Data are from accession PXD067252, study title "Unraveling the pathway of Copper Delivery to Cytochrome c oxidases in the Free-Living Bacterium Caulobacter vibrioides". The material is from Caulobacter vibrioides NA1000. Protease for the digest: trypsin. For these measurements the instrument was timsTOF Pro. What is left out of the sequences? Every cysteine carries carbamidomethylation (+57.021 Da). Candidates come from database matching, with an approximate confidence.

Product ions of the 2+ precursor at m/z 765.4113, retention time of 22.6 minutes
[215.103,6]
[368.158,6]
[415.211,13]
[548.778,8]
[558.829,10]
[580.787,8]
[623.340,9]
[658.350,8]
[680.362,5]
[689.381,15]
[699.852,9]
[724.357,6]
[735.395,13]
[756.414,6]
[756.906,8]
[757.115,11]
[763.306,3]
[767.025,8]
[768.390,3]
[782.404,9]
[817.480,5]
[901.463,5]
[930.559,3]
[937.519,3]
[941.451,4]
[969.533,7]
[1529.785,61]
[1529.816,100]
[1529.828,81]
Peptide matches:
1. AVDEGQLKKDIDAK | 90%
Monoisotopic mass: 1528.8097 Da | Matched intensity: 35% | Bonds covered: 5 of 13 | Protein match: TetR family transcriptional regulator (CCNA_00769, A0A0H3C4K4) | Measured neutral mass: 1528.808 Da
Explained peaks: 1529.816 p, 689.381 y6, 756.906 p-NH3^2, 969.533 b9, 756.414 p-H2O^2, 680.362 y12^2, 817.480 y7, 930.559 y8